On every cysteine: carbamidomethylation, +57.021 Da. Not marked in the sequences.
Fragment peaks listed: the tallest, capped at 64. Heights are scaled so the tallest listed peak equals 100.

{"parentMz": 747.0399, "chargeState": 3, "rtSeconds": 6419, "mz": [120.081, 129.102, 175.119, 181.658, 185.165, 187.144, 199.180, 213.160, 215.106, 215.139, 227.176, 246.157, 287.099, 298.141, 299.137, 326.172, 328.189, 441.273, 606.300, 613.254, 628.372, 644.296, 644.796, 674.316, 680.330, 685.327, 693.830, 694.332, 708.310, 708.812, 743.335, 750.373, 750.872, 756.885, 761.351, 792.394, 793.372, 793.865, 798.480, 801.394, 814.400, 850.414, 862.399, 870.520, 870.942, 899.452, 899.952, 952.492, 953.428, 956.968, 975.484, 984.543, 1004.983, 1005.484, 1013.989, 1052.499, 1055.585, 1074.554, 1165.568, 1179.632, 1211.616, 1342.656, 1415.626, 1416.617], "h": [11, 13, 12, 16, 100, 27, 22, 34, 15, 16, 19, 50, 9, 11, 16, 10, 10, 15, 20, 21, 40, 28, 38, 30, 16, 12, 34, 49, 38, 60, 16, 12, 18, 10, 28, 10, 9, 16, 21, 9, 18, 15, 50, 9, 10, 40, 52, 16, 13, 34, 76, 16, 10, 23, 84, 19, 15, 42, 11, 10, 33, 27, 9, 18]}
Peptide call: VLNDGLDAVMHVLTSPSEDAR
Probability: 0.99
Chemical formula: C94H155N27O34S
Monoisotopic mass: 2238.0950 Da
Precursor error: +1.3 ppm
Matched intensity: 53%
Backbone bonds with an ion: 15 of 20
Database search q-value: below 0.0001
From protein: Possible transcriptional regulatory protein (Rv0744c, O53807)
Protein's organism: Mycobacterium tuberculosis
Observed mass: 2238.098 Da
Order not shown by the fragments: V1-L2, A8-V9, P16-D19
Matched peaks: 175.119 (y1); 246.157 (y2); 674.316 (y6); 761.351 (y7); 862.399 (y8); 975.484 (y9); 1074.554 (y10); 1211.616 (y11); 1342.656 (y12); 756.885 (y14++); 814.400 (y15++); 870.942 (y16++); 899.452 (y17++); 956.968 (y18++); 1013.989 (y19++); 213.160 (b2); 1165.568 (b11); 743.335 (y7-H2O); 1004.983 (y19-H2O++); 1005.484 (y19-NH3++); 185.165 (a2); 187.144 (int(LT-CO)); 215.139 (int(LT)); 287.099 (int(NDG)); 899.952 (y17++ isotope)

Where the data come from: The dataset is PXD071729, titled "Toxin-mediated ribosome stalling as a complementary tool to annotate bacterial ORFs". The origin of the sample is Mycobacterium tuberculosis H37Rv. Cultures induced with anhydrotetracycline 36 h, labelled with azidohomoalanine 12 h; newly synthesized proteins captured on alkyne click-chemistry resin, on-column trypsin digestion; label-free LC-MS/MS on Orbitrap Eclipse. Digestion was done with trypsin. Acquisition was done on Orbitrap Eclipse.